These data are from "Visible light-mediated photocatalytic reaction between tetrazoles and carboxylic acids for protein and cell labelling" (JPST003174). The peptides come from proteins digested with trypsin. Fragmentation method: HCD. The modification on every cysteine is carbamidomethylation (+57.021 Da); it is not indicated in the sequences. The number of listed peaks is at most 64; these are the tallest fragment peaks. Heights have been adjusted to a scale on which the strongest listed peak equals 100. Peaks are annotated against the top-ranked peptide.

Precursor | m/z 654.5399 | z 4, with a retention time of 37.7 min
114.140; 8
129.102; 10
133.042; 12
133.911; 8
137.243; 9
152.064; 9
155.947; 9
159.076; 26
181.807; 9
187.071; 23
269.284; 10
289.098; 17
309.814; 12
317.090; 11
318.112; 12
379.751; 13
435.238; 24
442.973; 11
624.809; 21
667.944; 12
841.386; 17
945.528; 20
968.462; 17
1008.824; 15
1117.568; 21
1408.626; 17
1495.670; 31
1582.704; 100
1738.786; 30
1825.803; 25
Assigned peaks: 435.24 [y3]; 945.53 [y9]; 1117.57 [y11]; 624.81 [y12 2+]; 1408.63 [y13]; 1495.67 [y14]; 1582.70 [y15]; 841.39 [y16 2+]; 1738.79 [y17]; 1825.80 [y18]; 187.07 [b2]; 318.11 [b3]; 129.10 [y1-H2O]; 159.08 [a2]; 289.10 [CAG internal]; 133.04 [imm. C(cam)]
Possible peptides:
1. DAMICAGASGVSSCMGDSGGPLVCKK - 0.90
Modified residues: only the fixed ones
Elemental formula: C103H175N31O38S5
Precursor mass error: -0.5 ppm
Bond coverage: 12 of 25
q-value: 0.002
Residues the ladder does not order: D1-A2, I4-A8, G16-D17, S18-V23, C24-K26